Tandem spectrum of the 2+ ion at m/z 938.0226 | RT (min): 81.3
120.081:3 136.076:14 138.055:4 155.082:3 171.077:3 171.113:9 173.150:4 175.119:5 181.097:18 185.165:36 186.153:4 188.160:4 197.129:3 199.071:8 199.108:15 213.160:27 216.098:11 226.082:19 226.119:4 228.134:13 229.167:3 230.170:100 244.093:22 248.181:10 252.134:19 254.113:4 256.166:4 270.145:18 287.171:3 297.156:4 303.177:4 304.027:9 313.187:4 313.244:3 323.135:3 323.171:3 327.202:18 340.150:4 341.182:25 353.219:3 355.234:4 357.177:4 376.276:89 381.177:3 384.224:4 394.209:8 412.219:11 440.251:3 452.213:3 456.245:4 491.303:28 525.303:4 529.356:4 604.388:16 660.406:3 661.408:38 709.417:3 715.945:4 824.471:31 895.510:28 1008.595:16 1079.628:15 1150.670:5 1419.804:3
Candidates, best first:
1. VINEPTAAALAYGLDK(tmt), probability 99%
Mods: a TMT 6/10/11-plex tag on K16
Precursor error: -2.4 ppm
Explained intensity: 83%
Bonds covered: 12 of 15
Source protein: Stress-70 protein, mitochondrial (Hspa9, P38647)
Protein positions: 219-234
Species: Mus musculus
Precursor neutral mass: 1874.031 Da
Residues whose order the peaks leave open: V1-I2, P5-A7
Annotation:
- 136.08: Y immonium
- 171.11: internal-GL
- 181.10: internal-PT-H2O
- 185.17: a2
- 199.11: internal-PT
- 213.16: b2
- 216.10: internal-NE-CO
- 226.08: internal-NE-H2O
- 228.13: internal-IN
- 230.17: intact tag
- 244.09: internal-NE
- 252.13: internal-PTA-H2O
- 256.17: internal-AAL
- 270.15: internal-PTA
- 327.20: b3
- 341.18: internal-PTAA
- 357.18: internal-INE
- 376.28: y1
- 412.22: internal-PTAAA
- 456.25: b4
- 491.30: y2
- 525.30: internal-PTAAAL
- 604.39: y3
- 661.41: y4
- 824.47: y5
- 895.51: y6
- 1008.60: y7
- 1079.63: y8
- 1150.67: y9
- 1419.80: y12

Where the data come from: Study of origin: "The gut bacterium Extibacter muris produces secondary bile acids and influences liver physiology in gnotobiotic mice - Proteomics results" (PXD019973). The sample under study is from Mus musculus. Liver lysed in urea/CHAPS buffer, desalted, TMT-10-plex labelled; nano-UPLC (C18, 150 min gradient) on Q Exactive HF; search against mouse UniProt in ProteomeDiscoverer 2.2. enzyme=trypsin. The measurements were made on Q Exactive HF.